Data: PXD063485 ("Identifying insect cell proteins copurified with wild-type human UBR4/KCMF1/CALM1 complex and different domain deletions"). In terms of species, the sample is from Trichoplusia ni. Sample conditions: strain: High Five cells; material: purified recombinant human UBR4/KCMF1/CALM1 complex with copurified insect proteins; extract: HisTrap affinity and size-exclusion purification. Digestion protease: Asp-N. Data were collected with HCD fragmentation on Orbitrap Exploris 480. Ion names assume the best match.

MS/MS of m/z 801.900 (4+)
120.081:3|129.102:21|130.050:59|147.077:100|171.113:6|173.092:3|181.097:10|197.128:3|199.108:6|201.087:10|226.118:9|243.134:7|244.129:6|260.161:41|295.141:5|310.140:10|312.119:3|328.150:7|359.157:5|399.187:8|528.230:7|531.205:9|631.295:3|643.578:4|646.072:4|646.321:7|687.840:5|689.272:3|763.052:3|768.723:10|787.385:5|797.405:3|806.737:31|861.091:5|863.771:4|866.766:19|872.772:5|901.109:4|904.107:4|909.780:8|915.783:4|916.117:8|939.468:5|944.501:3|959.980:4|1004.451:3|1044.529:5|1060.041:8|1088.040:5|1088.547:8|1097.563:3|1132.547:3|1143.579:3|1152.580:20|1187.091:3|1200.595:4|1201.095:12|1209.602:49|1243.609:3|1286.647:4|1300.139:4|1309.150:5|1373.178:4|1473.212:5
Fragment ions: 130.050 [y1-NH3], 147.077 [y1], 171.113 [internal LG], 173.092 [internal EA-CO], 181.097 [internal PT-H2O], 199.108 [internal PT], 201.087 [internal EA], 226.118 [b2-H2O], 243.134 [y2-NH3], 244.129 [b2], 260.161 [y2], 310.140 [internal PTE-H2O], 328.150 [internal PTE], 359.157 [b3], 399.187 [internal PTEA], 528.230 [internal PTEAE], 531.205 [b5], 631.295 [b12++], 687.840 [b13++], 689.272 [b7], 768.723 [b22+++], 787.385 [y7], 797.405 [p-H2O++++], 806.737 [b23+++], 872.772 [b25+++], 915.783 [b26+++], 916.117 [b26+++ iso1], 939.468 [b27+++], 959.980 [b18++], 1004.451 [b10], 1060.041 [b20++], 1088.547 [b21++], 1132.547 [b11], 1143.579 [b22-H2O++], 1152.580 [b22++], 1200.595 [b23-H2O++], 1201.095 [b23-NH3++], 1209.602 [b23++], 1300.139 [b25-NH3++], 1373.178 [b26++], 1473.212 [b28++]
Proposed peptide: DKDGDGTITTKELGTVMRSLGQNPTEAELQ
Reliability: almost certain
Lower-ranked matches: none
Theoretical neutral mass: 3203.5616 Da; Bonds covered: 18 of 29; Source protein: Calmodulin isoform X1 (LOC113505800, A0A7E5WVW2); Organism: Trichoplusia ni; Measured neutral mass: 3203.571 Da